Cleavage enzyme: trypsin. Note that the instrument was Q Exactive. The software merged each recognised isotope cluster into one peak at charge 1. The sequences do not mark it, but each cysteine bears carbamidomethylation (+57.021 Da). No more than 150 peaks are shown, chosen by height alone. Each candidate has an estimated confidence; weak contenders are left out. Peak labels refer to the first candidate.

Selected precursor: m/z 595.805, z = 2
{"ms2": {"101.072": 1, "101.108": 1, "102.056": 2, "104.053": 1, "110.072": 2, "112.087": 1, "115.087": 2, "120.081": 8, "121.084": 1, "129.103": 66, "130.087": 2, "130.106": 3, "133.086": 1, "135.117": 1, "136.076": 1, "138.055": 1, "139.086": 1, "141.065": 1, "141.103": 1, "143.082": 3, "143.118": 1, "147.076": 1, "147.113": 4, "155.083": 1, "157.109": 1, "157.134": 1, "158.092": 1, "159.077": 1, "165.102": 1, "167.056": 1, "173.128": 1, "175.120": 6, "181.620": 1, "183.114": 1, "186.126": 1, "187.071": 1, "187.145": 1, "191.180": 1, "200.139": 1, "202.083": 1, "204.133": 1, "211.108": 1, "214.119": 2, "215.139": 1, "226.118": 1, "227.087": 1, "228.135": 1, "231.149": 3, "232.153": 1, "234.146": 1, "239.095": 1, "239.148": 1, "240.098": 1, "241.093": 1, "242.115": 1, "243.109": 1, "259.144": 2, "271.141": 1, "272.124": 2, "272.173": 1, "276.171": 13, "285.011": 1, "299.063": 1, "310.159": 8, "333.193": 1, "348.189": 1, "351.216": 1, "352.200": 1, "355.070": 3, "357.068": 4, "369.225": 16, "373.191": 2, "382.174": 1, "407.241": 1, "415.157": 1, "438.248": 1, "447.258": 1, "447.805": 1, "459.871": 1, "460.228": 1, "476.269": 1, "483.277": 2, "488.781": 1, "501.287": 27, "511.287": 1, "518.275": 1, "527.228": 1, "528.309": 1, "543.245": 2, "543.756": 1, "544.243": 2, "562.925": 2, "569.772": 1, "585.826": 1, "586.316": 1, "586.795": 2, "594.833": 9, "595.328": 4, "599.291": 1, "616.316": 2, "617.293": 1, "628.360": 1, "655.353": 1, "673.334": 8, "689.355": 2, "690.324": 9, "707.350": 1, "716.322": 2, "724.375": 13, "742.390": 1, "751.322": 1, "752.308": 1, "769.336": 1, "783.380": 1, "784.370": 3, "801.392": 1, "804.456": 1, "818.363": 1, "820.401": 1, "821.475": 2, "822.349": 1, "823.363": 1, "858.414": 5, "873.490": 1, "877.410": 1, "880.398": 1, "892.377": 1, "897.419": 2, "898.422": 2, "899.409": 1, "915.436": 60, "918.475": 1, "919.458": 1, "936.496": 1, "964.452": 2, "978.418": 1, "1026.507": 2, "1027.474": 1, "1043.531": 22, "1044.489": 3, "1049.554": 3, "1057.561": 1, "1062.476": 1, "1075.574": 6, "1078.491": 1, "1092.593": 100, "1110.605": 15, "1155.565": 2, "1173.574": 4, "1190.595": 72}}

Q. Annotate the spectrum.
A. y1 147.113; y2 501.287; y3 616.316; y4 673.334; y5 801.392; y6 858.414; y7 915.436; y8 1043.531; b2 276.171; b3 333.193; b5 518.275; b7 690.324; b8 1044.489; y1-H2O 129.103; y1-NH3 130.087; y2-H2O 483.277; y3-NH3 599.291; y5-H2O 783.380; y5-NH3 784.370; y7-H2O 897.419; y8-NH3 1026.507; b2-NH3 259.144; b4-NH3 373.191; b8-NH3 1027.474; p-H2O 2+ 586.795; p 1190.595; internal-GGQ 243.109; internal-GDK(bio) 527.228; immonium Q 101.072; immonium K 101.108; immonium F 120.081; immonium F isotope 121.084; y1-H2O isotope 130.106; y7-H2O isotope 898.422

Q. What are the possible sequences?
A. FKGGQGDK(bio)K
Confidence: fairly confident, 90%

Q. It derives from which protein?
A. Sodium stibogluconate resistance protein (Tb07.27E10.660, Q57ZF5), residues 236 to 244.

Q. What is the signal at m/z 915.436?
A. The ion observed at m/z 915.436 is y7. It represents the last 7 residues (GGQGDKK), charge 1+.

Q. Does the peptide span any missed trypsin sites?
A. Yes; the enzyme missed 1, after K2.